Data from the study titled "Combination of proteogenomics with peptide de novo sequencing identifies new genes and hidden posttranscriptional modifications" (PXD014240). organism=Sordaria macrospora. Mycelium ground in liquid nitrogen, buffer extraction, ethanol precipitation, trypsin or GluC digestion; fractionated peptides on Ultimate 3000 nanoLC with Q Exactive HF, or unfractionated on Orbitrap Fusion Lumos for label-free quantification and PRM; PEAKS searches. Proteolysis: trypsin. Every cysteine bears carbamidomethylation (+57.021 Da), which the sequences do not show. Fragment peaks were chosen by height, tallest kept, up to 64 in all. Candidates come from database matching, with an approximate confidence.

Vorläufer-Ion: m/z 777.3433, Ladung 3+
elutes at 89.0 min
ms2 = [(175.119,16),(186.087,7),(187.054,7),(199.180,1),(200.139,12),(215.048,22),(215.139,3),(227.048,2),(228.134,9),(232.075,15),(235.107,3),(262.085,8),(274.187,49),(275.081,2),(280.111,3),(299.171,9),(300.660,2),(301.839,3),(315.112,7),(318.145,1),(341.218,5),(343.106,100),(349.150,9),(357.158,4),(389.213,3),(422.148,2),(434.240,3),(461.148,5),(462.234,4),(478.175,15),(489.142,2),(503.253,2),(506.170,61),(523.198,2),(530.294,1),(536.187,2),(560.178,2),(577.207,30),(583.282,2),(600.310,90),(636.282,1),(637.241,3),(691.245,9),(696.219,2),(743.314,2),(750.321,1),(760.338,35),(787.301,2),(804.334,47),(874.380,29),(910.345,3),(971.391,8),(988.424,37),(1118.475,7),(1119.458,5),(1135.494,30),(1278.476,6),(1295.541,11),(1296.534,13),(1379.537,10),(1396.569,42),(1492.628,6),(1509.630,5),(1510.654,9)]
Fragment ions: 175.119 (y1 +R); 274.187 (y2 +V); 389.213 (y3 +D); 503.253 (y4 +N); 600.310 (y5 +P); 300.660 (y5 2+); 760.338 (y6 +C); 874.380 (y7 +N); 988.424 (y8 +N); 1135.494 (y9 +F); 1295.541 (y10 +C); 1396.569 (y11 +T); 232.075 (b2 +CA); 523.198 (b4 +QY); 583.282 (y5-NH3); 743.314 (y6-NH3); 971.391 (y8-NH3); 1118.475 (y9-NH3); 1379.537 (y11-NH3); 1492.628 (y12-NH3); 343.106 (b3-NH3); 506.170 (b4-NH3); 577.207 (b5-NH3); 691.245 (b6-NH3); 804.334 (b7-NH3); 186.087 (int. AN); 200.139 (int. NI-CO); 215.139 (int. IT); 228.134 (int. NI); 235.107 (int. YA); 262.085 (int. TC); 275.081 (int. NC); 299.171 (int. ANI); 341.218 (int. NII); 349.150 (int. YAN); 422.148 (int. CFN); 462.234 (int. YANI); 1296.534 (y10 iso1)
Candidate: CAQYANIITCFNNCPNDVR (prob. 99%)
PTMs: only the fixed ones | Formula: C96H148N30O32S3 | Calculated mass: 2329.0038 Da | Error: +1.8 ppm | Intensity explained: 86% | Bonds covered: 13 of 18 | From protein: GPI anchored serine-threonine rich protein (SMACR_06295, A0A8S8ZWL4) | Organism: Sordaria macrospora | Order taken from the database: C1-A2, Q3-Y4, A5-I8